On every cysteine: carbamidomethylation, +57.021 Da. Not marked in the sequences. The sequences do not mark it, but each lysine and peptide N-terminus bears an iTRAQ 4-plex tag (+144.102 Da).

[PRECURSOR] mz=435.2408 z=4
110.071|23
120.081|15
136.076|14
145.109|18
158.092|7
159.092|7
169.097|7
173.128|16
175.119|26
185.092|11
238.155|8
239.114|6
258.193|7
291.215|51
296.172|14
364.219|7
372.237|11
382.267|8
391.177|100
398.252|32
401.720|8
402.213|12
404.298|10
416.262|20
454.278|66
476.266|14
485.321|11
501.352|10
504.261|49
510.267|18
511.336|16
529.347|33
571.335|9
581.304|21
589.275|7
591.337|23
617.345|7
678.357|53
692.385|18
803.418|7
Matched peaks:
110.071  imm. H
136.076  imm. Y
145.109  intact tag
239.114  int(TH)
291.215  y1
296.172  y3++
391.177  b2
401.720  y5-H2O++
402.213  y5-NH3++
454.278  y2
476.266  a3
504.261  b3
591.337  y3
617.345  b4
692.385  y4
803.418  y5-NH3
Best candidate: MDLLTTVQTHYK [firm]
Modified residues: only the fixed ones | Elemental formula: C72[13C]6H128N18[15N]2O22S | Theoretical neutral mass: 1736.9375 Da | Intensity explained: 54% | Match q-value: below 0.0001 | Species: Mus musculus | Neutral mass: 1736.934 Da

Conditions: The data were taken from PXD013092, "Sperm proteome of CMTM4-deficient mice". The sample material stems from Mus musculus. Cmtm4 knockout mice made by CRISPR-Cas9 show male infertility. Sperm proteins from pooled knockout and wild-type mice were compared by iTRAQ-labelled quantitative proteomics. Conditions of this sample: material: sperm; itraq mix: Cmtm4 knockout and wild type. The sample was digested using trypsin. Mass spectrometer: Q Exactive.